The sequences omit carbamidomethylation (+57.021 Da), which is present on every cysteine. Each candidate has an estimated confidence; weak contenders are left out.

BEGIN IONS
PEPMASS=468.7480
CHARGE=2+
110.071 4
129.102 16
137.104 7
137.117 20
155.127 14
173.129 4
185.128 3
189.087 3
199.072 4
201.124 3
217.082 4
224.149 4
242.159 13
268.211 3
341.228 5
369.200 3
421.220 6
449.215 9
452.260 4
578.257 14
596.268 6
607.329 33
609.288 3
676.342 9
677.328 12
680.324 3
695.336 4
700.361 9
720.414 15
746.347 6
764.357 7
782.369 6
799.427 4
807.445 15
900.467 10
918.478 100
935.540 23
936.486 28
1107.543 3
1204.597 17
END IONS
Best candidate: ESLHEVSK[+8.0142]
Confidence: confident
PTMs: a heavy SILAC label on K8
Chemical formula: C33[13C]6H65N9[15N]2O15
Theoretical neutral mass: 935.4804 Da
Matched intensity: 49%
Residues whose order the peaks leave open: H4-E5
Fragment annotation:
immonium H	110.071
y1-H2O	137.117
y1	155.127
a2	189.087
b2-H2O	199.072
b2	217.082
y2-H2O	224.149
y2	242.159
y3	341.228
b4-H2O	449.215
y4-H2O	452.260
b5-H2O	578.257
b5	596.268
y5	607.329
b6-H2O	677.328
b6	695.336
y6	720.414
b7-H2O	764.357
b7	782.369
y7	807.445
p	936.486

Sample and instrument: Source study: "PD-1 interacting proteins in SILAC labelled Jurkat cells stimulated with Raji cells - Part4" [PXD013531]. Sample species: Homo sapiens. Enzymatic digestion was performed using trypsin. For these measurements the instrument was Orbitrap Fusion Lumos. Where isotope peaks gave a fragment's charge, it was converted to its singly charged m/z.